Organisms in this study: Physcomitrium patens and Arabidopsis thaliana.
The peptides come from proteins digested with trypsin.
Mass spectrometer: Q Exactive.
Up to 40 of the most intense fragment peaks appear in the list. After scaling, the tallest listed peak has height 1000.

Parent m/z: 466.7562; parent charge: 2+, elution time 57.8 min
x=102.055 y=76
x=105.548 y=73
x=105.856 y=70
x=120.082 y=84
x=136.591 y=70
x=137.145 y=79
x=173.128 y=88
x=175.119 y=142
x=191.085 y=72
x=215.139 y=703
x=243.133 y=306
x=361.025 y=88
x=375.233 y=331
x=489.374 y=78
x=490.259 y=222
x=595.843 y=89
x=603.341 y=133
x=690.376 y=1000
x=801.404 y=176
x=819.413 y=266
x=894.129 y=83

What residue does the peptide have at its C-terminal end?
It is arginine (R).

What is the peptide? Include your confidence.
- LESLDLSR: almost certain, 99%

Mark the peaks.
102.06 (E immonium), 175.12 (y1), 215.14 (a2), 243.13 (b2), 375.23 (y3), 490.26 (y4), 603.34 (y5), 690.38 (y6), 801.40 (y7-H2O), 819.41 (y7)

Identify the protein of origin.
Receptor like protein 26 (RLP26, O49328, Arabidopsis thaliana), residues 642 to 649; the same sequence is also encoded elsewhere (other genes: 17).

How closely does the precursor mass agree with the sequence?
Theory gives m/z 466.7560; the error is then +0.4 ppm.

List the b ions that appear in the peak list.
b2.

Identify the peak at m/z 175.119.
What appears at m/z 175.119 is y1, namely the last residue (R), charge 1+.